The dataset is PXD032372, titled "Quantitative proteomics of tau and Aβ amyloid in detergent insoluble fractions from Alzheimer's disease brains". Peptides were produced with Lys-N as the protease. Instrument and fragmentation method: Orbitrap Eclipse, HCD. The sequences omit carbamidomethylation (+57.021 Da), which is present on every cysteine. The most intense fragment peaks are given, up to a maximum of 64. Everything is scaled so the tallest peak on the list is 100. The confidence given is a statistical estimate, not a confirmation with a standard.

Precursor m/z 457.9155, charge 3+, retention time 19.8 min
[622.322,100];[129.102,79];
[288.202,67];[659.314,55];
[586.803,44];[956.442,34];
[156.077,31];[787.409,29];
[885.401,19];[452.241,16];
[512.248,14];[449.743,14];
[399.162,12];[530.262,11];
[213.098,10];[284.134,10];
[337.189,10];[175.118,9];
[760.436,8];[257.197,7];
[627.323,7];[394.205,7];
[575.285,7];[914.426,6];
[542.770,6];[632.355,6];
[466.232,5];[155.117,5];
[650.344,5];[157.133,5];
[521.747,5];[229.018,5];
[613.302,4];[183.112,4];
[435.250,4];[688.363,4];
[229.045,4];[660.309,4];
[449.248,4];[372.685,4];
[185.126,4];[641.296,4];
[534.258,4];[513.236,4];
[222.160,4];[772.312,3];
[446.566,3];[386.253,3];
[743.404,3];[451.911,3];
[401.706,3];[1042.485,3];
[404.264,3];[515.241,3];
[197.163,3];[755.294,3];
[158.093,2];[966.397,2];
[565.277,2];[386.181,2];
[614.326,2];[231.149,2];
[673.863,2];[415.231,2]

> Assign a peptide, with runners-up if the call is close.
KALQEENRDLR - 0.99

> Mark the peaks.
175.118 is y(1) +R, 288.202 is y(2) +L, 337.189 is y(5)^2+ +NRD, 466.232 is y(7)^2+ +EE, 530.262 is y(8)^2+ +Q, 586.803 is y(9)^2+ +L, 622.322 is y(10)^2+ +A, 542.770 is b(9)^2+, 158.093 is y(1)-NH3, 914.426 is y(7)-NH3, 1042.485 is y(8)-NH3, 521.747 is y(8)-NH3^2+, 183.112 is b(2)-NH3, 534.258 is b(9)-NH3^2+, 451.911 is parent-H2O^3+, 452.241 is parent-NH3^3+

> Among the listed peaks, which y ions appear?
y1, y2, y5, y7, y8, y9 and y10.

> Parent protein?
Coiled-coil domain-containing protein 6 (CCDC6, Q16204), residues 85 to 95.

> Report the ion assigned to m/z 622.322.
The ion at m/z 622.322 is y(10)^2+, corresponding to the last 10 residues (ALQEENRDLR), charge 2+.